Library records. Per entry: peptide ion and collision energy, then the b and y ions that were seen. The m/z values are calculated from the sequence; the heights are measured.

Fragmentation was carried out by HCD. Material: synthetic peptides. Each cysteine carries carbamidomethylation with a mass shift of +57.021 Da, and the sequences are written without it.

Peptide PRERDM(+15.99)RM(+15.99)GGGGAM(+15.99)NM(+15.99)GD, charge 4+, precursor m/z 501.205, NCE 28
134.045 : 86 (y1)
191.066 : 137 (y2)
327.670 : 168 (b5++)
338.102 : 51 (y3)
401.187 : 59 (b6++)
468.547 : 126 (b13+++)
517.559 : 469 (b14+++)
555.573 : 999 (b15+++)
604.585 : 193 (b16+++)
623.592 : 31 (b17+++)
702.317 : 18 (b13++)
775.835 : 27 (b14++)
801.367 : 12 (b6)
832.856 : 28 (b15++)

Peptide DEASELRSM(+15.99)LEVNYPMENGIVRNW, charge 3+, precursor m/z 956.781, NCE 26
205.097 : 110 (y1)
245.077 : 130 (b2)
316.114 : 76 (b3)
319.140 : 70 (y2)
475.241 : 186 (y3)
574.310 : 186 (y4)
574.766 : 86 (b10++)
608.301 : 628 (y10++)
639.288 : 368 (b11++)
688.822 : 178 (b12++)
689.832 : 259 (y11++)
744.415 : 155 (y6)
745.843 : 166 (b13++)
827.375 : 621 (b14++)
858.458 : 194 (y7)
987.501 : 159 (y8)
1035.441 : 96 (b9)
1118.541 : 79 (y9)
1148.525 : 153 (b10)
1215.594 : 999 (y10)
1277.568 : 139 (b11)

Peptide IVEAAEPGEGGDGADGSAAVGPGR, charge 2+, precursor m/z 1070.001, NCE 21
175.119 : 10 (y1)
213.160 : 27 (b2)
329.193 : 55 (y3)
342.202 : 47 (b3)
386.215 : 293 (y4)
413.239 : 66 (b4)
484.277 : 153 (b5)
485.283 : 96 (y5)
556.320 : 50 (y6)
613.319 : 691 (b6)
627.357 : 27 (y7)
710.372 : 21 (b7)
714.389 : 28 (y8)
763.845 : 508 (y18++)
767.393 : 16 (b8)
771.411 : 81 (y9)
828.366 : 103 (y19++)
863.885 : 58 (y20++)
886.438 : 120 (y10)
896.436 : 92 (b9)
899.404 : 101 (y21++)
953.457 : 27 (b10)
957.475 : 19 (y11)
963.925 : 127 (y22++)
1010.479 : 14 (b11)
1013.459 : 15 (y23++)
1014.496 : 69 (y12)
1125.506 : 23 (b12)
1129.523 : 22 (y13)
1186.545 : 31 (y14)
1243.566 : 137 (y15)
1253.564 : 78 (b14)
1368.591 : 27 (b15)
1372.609 : 20 (y16)
1425.613 : 24 (b16)
1429.630 : 34 (y17)
1526.683 : 999 (y18)
1583.682 : 16 (b18)
1654.719 : 35 (b19)
1655.726 : 125 (y19)
1726.763 : 46 (y20)
1753.787 : 115 (b20)
1797.800 : 8 (y21)
1810.809 : 15 (b21)

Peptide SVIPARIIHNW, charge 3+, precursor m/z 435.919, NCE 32
187.108 : 684 (b2)
205.097 : 175 (y1)
300.192 : 24 (b3)
319.140 : 359 (y2)
455.256 : 16 (y7++)
456.199 : 188 (y3)
468.282 : 20 (b5)
503.783 : 999 (y8++)
560.325 : 349 (y9++)
569.283 : 26 (y4)
682.367 : 12 (y5)
838.468 : 14 (y6)
850.551 : 12 (b8)
909.505 : 86 (y7)
1006.558 : 259 (y8)